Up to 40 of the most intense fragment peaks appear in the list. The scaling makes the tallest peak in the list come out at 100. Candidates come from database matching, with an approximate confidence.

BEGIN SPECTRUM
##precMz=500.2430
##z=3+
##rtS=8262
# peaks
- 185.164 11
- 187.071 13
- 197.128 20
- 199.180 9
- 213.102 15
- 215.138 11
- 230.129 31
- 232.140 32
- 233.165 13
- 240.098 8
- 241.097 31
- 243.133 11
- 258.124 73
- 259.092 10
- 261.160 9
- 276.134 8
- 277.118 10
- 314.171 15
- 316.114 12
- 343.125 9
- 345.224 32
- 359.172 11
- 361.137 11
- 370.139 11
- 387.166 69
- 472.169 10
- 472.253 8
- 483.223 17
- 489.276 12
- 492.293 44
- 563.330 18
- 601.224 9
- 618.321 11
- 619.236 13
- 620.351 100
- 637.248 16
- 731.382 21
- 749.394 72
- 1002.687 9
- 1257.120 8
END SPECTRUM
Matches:
* SSGEEFIEGAFLGR | 0.99
PTMs: none
Chemical formula: C66H99N17O23
Error: -1.9 ppm
Share of listed intensity explained: 56%
Cleavages seen: 8 of 13
Source protein: Archease domain-containing protein (CT0594, Q8KET8)
Location: 106-119
Precursor neutral mass: 1497.707 Da
Residues whose order the peaks leave open: S1-E4, E5-F6, G13-R14
Marked peaks: int. GE 187.071, int. IE-28 215.138, y2 232.140, int. FI-28 233.165, int. IE 243.133, int. EE 259.092, int. FI 261.160, int. GAF 276.134, int. EF 277.118, int. GEE 316.114, b4-18 343.125, y3 345.224, b4 361.137, b5-18 472.169, y4 492.293, y5 563.330, b6-18 619.236, y6 620.351, b6 637.248, y7-18 731.382, y7 749.394

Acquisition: The sample originates from Chlorobaculum tepidum TLS. Recorded for this sample: material: whole cell lysate; time: 40 hours post incubation. Enzyme: trypsin. Fragmentation was done with HCD.